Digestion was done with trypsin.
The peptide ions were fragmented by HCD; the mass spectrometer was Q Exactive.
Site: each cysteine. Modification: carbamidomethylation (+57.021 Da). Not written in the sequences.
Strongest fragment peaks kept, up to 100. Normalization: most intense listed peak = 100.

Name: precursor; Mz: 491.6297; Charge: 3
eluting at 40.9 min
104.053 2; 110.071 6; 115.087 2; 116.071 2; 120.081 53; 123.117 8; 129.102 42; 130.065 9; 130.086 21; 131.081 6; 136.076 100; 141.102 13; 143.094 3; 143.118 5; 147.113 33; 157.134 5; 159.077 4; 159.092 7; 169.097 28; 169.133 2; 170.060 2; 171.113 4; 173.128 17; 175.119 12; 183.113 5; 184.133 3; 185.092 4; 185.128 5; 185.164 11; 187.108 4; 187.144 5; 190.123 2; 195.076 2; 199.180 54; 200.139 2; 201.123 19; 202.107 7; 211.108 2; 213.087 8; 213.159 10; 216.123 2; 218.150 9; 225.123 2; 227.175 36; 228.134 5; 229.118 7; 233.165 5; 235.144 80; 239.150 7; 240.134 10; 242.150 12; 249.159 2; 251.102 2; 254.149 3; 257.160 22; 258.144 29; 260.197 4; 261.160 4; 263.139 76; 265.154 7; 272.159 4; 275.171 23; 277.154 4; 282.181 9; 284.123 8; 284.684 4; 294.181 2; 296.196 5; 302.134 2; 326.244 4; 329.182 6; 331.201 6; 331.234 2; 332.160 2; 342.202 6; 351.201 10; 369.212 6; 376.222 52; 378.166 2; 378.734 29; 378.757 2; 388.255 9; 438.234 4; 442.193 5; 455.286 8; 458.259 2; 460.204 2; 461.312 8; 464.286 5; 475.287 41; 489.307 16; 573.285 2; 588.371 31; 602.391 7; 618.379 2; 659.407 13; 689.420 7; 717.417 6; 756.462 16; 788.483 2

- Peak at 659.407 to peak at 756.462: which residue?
  A gap of 97.055 fits proline (P), residue mass 97.053.

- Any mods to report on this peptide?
  No modifications to list.

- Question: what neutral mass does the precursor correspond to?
  1471.867 Da; that is (m/z − 1.00728) times 3.

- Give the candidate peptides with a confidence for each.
  YVIILDPAISIQK (0.99)

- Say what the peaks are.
  136.076 -> Y immonium, 235.144 -> a2, 263.139 -> b2, 199.180 -> internal II-CO, 376.222 -> b3, 129.102 -> y1-H2O, 475.287 -> y4, 227.175 -> internal II, 147.113 -> y1, 588.371 -> y5, 258.144 -> y2-NH3, 378.734 -> y7²⁺, 169.097 -> internal PA, 275.171 -> y2, 257.160 -> y2-H2O, 130.086 -> y1-NH3, 201.123 -> internal IS, 173.128 -> internal IS-CO, 756.462 -> y7, 489.307 -> b4, 659.407 -> y6, 141.102 -> internal PA-CO, 242.150 -> internal IQ, 185.164 -> internal VI-CO, 213.159 -> internal VI, 388.255 -> y3, 282.181 -> internal PAI, 461.312 -> a4, 213.087 -> internal DP, 455.286 -> internal IILD, 284.123 -> internal DPA, 689.420 -> a6, 229.118 -> internal LD, 602.391 -> b5, 329.182 -> internal SIQ, 342.202 -> internal ILD, 369.212 -> internal PAIS, 717.417 -> b6, 183.113 -> internal IS-H2O, 157.134 -> internal AI-CO, 185.128 -> internal AI, 185.092 -> internal DP-CO, 326.244 -> internal VII, 272.159 -> internal AIS, 254.149 -> internal AIS-H2O, 458.259 -> y4-NH3